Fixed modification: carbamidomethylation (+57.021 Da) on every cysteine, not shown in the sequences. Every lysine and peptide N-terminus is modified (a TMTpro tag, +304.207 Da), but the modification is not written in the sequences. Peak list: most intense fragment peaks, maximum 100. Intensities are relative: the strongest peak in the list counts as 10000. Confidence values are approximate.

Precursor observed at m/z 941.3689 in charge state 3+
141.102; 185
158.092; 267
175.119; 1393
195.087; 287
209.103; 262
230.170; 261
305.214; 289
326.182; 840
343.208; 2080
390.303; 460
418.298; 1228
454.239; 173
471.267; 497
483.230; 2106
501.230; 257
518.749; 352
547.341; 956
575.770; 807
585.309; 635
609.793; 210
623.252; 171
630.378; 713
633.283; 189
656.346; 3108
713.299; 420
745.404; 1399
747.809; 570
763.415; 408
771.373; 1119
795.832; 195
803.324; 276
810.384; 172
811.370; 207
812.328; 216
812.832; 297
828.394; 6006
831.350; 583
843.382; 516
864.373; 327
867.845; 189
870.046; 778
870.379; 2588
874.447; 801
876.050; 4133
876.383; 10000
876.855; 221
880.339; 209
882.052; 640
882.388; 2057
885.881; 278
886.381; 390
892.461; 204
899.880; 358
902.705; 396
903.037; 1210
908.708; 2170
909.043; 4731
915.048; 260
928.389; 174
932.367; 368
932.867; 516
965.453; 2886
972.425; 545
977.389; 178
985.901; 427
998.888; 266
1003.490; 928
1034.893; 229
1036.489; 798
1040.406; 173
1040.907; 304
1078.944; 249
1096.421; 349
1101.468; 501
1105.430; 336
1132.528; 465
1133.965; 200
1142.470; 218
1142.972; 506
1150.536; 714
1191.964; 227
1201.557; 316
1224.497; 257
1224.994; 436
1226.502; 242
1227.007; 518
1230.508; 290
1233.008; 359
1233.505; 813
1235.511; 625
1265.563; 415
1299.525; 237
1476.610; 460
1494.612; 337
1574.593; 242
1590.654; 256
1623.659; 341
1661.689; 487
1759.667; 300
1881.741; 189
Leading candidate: IET(ph)DEEES(ph)CDNAHGDANQPAR (0.99)
Mods: phosphorylation on T3 and phosphorylation on S8; Chemical formula: C99[13C]7H167N31[15N]2O51P2S; Calculated mass: 2821.0860 Da; Matched intensity: 56%; Bond coverage: 18 of 20; From protein: Remodeling and spacing factor 1 (RSF1, Q96T23); Taxon: Homo sapiens; Precursor neutral mass: 2821.085 Da
Peak annotations: 175.119 y1; 343.208 y3; 471.267 y4; 585.309 y5; 656.346 y6; 771.373 y7; 828.394 y8; 965.453 y9; 483.230 y9 2+; 1036.489 y10; 518.749 y10 2+; 1150.536 y11; 575.770 y11 2+; 1265.563 y12; 633.283 y12 2+; 713.299 y13 2+; 418.298 b1; 547.341 b2; 843.382 b4; 972.425 b5; 1101.468 b6; 1230.508 b7; 158.092 y1-NH3; 326.182 y3-NH3; 454.239 y4-NH3; 810.384 y8-H2O; 811.370 y8-NH3; 1494.612 y14-H3PO4; 747.809 y14-H3PO4 2+; 1623.659 y15-H3PO4; 812.328 y15-H3PO4 2+; 876.855 y16-H3PO4 2+; 1881.741 y17-H3PO4; 998.888 y18-H3PO4 2+; 630.378 b3-H3PO4; 745.404 b4-H3PO4; 874.447 b5-H3PO4; 1003.490 b6-H3PO4; 1132.528 b7-H3PO4; 1299.525 b8-H3PO4; 1574.593 b10-H3PO4; 1759.667 b12-H3PO4; 1034.893 b15-H3PO4 2+; 390.303 a1; 908.708 prec-H3PO4 3+; 195.087 int(HG); 209.103 int(AH); 305.214 cleaved tag; 812.832 y15-H3PO4 2+ isotope; 909.043 prec-H3PO4 3+ isotope

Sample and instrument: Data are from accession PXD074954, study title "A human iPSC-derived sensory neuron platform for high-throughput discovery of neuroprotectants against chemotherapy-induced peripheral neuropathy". Source species: Homo sapiens. The sample: run type: fraction series; extract: Fe-NTA phosphopeptide enrichment; fraction: 5. Enzyme: trypsin. Acquisition details: instrument Orbitrap Ascend, fragmentation HCD.